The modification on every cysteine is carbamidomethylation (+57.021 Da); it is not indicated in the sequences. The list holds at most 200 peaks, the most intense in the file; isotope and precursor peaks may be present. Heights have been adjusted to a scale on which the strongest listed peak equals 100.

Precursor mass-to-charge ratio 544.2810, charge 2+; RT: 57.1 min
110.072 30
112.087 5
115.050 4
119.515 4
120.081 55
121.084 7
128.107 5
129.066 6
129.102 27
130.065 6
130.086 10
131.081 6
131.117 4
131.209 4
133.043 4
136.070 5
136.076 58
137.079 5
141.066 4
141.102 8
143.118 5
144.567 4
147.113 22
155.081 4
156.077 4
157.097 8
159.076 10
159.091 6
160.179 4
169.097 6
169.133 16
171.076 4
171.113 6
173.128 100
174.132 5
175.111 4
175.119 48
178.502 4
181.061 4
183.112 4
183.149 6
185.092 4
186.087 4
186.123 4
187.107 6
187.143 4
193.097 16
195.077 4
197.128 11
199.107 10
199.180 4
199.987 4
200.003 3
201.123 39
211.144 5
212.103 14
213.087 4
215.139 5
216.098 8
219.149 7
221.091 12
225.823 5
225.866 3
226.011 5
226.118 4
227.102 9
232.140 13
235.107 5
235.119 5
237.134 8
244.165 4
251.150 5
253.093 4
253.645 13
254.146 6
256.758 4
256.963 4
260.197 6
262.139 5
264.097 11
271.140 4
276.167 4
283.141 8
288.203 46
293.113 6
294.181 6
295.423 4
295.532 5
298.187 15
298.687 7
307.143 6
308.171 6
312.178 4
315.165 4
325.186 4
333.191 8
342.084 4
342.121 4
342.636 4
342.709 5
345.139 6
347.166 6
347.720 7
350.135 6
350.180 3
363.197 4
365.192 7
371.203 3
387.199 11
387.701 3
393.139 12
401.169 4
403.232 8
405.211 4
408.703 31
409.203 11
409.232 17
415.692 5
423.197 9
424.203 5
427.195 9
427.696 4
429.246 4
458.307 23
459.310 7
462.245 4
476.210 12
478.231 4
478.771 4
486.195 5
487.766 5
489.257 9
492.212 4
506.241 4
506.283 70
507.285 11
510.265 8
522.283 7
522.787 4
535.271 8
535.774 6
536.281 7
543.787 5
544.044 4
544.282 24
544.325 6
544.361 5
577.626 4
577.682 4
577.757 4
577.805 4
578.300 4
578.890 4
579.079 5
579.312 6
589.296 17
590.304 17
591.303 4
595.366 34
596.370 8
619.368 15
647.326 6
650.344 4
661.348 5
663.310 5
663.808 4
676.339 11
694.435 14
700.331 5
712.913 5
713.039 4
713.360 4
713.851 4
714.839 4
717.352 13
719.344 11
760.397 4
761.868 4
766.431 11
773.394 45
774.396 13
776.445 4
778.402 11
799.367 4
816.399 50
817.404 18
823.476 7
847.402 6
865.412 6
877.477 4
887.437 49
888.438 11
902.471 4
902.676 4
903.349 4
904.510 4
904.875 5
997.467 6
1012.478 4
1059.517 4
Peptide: TVNPSWDIR
Confidence: confident, 99%
Other candidates: none
Mods: none | Molecular formula: C48H74N14O15 | Calculated mass: 1086.5458 Da | Precursor error: +1.5 ppm | Explained intensity: 24% | From protein: Glycosyltransferase, DXD sugar-binding motif (A0A0F7SG65) | Organism: Phaffia rhodozyma
Ion assignments:
m/z 173.128: a2
m/z 887.437: y7
m/z 175.119: y1
m/z 288.203: y2
m/z 773.394: y6
m/z 201.123: b2
m/z 544.282: p++
m/z 774.396: y6 M+1
m/z 888.438: y7 M+1
m/z 676.339: y5
m/z 387.199: y6++
m/z 403.232: y3
m/z 535.271: p-H2O++
m/z 159.091: imm(W)
m/z 535.774: p-H2O++ M+1
m/z 486.195: internal PSWD
m/z 112.087: imm(R-NH3)
m/z 174.132: a2 M+1
m/z 315.165: b3
m/z 183.112: b2-H2O
m/z 387.701: y6++ M+1

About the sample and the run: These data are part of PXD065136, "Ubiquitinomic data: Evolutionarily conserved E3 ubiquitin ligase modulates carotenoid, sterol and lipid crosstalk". Sample species: Phaffia rhodozyma. The study asks how the E3 ubiquitin ligase PTR1 regulates carotenoid, sterol and lipid metabolism in the astaxanthin-producing yeast Xanthophyllomyces dendrorhous. Ubiquitinated peptides from wild-type strain CBS 6938 cells were compared with those from a PTR1-disrupted mutant. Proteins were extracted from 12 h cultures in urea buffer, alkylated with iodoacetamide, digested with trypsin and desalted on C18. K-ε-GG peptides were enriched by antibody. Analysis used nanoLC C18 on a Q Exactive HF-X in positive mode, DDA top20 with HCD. Conditions of this sample: strain: CBS 6938; genotype: wild type; material: cells; time: 12 h culture; extract: K-ε-GG ubiquitin remnant peptide enrichment. The proteins underwent trypsin digestion. Mass spectrometer Q Exactive HF-X, fragmentation HCD.